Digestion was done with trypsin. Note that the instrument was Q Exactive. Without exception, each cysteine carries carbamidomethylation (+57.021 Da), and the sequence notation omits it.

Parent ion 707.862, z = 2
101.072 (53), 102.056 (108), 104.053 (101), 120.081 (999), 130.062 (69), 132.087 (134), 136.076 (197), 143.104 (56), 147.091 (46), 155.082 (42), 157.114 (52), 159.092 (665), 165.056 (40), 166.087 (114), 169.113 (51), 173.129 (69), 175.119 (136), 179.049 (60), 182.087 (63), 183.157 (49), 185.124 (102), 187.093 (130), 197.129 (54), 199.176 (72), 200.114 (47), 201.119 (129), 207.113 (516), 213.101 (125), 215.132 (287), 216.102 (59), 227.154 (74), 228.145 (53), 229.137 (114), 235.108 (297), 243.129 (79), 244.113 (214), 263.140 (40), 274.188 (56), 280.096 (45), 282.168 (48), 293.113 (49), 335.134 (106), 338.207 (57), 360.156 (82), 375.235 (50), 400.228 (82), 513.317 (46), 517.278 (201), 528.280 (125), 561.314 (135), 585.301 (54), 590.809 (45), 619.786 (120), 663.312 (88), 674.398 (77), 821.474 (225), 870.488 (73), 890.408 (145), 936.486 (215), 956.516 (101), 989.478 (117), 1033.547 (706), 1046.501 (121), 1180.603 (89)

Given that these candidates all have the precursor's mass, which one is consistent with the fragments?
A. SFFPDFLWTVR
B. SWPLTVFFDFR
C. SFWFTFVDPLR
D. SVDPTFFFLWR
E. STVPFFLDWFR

A, that is, SFFPDFLWTVR. Matched ions (b and y): 12 for A, 2 for B, 4 for C, 1 for D and 1 for E.

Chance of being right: 95%
Fragment matches: imm. F = 120.081; imm. W = 159.092; y1 = 175.119; a2 = 207.113; b2 = 235.108; y2 = 274.188; int. FPD = 360.156; y3 = 375.235; y8^2 = 517.278; y4 = 561.314; y9^2 = 590.809; y5 = 674.398; y6 = 821.474; y7 = 936.486; y8 = 1033.547; y9 = 1180.603